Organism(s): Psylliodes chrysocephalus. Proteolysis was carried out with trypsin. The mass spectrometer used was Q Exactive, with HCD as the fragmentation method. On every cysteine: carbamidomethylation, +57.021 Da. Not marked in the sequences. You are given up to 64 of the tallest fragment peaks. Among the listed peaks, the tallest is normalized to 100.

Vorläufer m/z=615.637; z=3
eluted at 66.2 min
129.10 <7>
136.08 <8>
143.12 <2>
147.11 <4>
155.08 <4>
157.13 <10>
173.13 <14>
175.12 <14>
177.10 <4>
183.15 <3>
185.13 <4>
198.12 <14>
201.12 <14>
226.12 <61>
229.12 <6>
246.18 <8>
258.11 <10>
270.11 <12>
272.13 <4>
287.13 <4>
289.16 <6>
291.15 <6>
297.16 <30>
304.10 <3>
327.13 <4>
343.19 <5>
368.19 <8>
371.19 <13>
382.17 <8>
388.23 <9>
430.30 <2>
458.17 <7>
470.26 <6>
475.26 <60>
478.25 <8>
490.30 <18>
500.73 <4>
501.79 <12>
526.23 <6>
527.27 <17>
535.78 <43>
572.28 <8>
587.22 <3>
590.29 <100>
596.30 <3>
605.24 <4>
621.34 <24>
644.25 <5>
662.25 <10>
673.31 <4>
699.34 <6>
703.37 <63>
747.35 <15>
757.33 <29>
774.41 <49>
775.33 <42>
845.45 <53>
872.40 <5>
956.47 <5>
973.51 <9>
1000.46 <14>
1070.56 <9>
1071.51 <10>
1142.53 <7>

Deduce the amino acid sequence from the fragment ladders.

At charge 3+, a precursor m/z of 615.637 gives a neutral mass of 1843.889 Da.

y ladder from the C-terminus, baseline water + proton = 19.018:
y1 175.12: +156.10 = R
y2 289.16: +114.04 = N
y3 388.23: +99.07 = V
y4 475.26: +87.03 = S
y5 590.29: +115.03 = D
y6 703.37: +113.08 = L/I
y7 774.41: +71.04 = A
y8 845.45: +71.04 = A
y9 973.51: +128.06 = Q
y10 1070.56: +97.05 = P
The last y ion falls 774.34 short of MH+, which corresponds to a gap that this step does not resolve

b ions in order from the N-terminus, measured from a proton (1.007):
b2 155.08: +154.07 = a gap that may be G + P (this step gives no order)
b3 270.11: +115.03 = D
b4 327.13: +57.02 = G
b5 458.17: +131.04 = M
b6 605.24: +147.07 = F
b7 662.25: +57.01 = G
b9 872.40: +210.15 = a gap that may be L/I + P (this step gives no order)
b10 1000.46: +128.06 = Q
b12 1142.53: +142.07 = possibly A + A

Across the two ladders, b 662.25 to the complement of y 1070.56: 113.09 = L/I

The steps fix [154.07]DGMFGLPQAALDSVNR, where a mass stands for residues that they leave open. Each L may be isoleucine.

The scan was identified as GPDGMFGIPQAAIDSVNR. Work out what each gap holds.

- GP: calculated 154.074, observed 154.07
The peptide's calculated mass is 1843.889 Da.

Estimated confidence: 99%
What each peak is: [(590.29, "y5+"), (703.37, "y6+"), (226.12, "internal PQ"), (475.26, "y4+"), (845.45, "y8+"), (774.41, "y7+"), (535.78, "y10++"), (297.16, "internal PQA"), (757.33, "b8-H2O+"), (527.27, "y10-NH3++"), (1000.46, "b10+"), (201.12, "internal ID-CO"), (198.12, "internal PQ-CO"), (175.12, "y1+"), (371.19, "internal AAID"), (270.11, "b3+"), (157.13, "internal AI-CO"), (662.25, "b7+"), (1070.56, "y10+"), (973.51, "y9+"), (388.23, "y3+"), (572.28, "y5-H2O+"), (478.25, "y9-H2O++"), (368.19, "internal PQAA"), (458.17, "b5+"), (1142.53, "b12+"), (229.12, "internal ID"), (289.16, "y2+"), (956.47, "y9-NH3+"), (644.25, "b7-H2O+"), (872.40, "b9+"), (327.13, "b4+"), (287.13, "y5-NH3++"), (605.24, "b6+"), (272.13, "y2-NH3+"), (185.13, "internal AI"), (155.08, "b2+"), (587.22, "b6-H2O+"), (596.30, "internal PQAAID"), (304.10, "internal DGM")]